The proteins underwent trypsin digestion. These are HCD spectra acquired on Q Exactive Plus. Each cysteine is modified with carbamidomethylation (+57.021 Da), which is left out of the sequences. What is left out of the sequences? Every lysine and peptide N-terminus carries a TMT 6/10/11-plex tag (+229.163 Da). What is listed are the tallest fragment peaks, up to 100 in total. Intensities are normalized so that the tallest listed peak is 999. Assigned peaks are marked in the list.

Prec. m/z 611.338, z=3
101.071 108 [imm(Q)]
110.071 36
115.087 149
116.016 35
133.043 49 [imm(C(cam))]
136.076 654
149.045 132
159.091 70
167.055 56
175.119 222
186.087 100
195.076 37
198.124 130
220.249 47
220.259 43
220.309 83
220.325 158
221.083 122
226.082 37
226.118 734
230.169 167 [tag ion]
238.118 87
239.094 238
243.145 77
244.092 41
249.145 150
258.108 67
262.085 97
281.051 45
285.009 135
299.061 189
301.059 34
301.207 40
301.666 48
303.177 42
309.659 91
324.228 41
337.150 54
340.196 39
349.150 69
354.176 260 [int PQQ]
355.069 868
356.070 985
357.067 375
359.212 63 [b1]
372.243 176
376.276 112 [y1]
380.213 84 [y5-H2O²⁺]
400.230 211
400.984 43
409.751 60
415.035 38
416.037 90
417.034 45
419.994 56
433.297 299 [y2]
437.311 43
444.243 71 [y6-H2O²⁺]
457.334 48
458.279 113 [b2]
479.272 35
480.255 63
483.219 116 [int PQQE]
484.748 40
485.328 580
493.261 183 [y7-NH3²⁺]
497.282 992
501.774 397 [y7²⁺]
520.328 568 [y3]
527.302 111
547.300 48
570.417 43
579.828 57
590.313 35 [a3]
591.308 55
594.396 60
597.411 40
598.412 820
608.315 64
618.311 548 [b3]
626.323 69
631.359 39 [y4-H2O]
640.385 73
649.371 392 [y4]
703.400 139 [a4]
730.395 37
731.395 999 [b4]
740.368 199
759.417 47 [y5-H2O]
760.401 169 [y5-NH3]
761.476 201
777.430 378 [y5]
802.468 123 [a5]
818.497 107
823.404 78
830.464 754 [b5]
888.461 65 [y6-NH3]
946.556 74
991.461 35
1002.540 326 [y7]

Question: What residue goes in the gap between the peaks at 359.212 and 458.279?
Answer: They sit 99.067 apart, and that matches valine (V) (residue mass 99.068).

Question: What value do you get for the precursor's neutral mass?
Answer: Evaluating 3 × (m/z − 1.00728) gives 1830.992 Da.

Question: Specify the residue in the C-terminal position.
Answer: K = lysine.

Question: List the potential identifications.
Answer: EVCLVPQQESGK
Confidence: very strong, 99%
Looks chimeric with: AALIYGQM(ox)NEPPGAR [z=3] - 175.119 is y1 | 303.177 is y3 | 372.243 is b2 | 400.230 is y4 | 485.328 is b3 | 497.282 is y5 | 598.412 is b4 | 626.323 is y6 | 740.368 is y7 | 761.476 is b5 | 818.497 is b6 | 946.556 is b7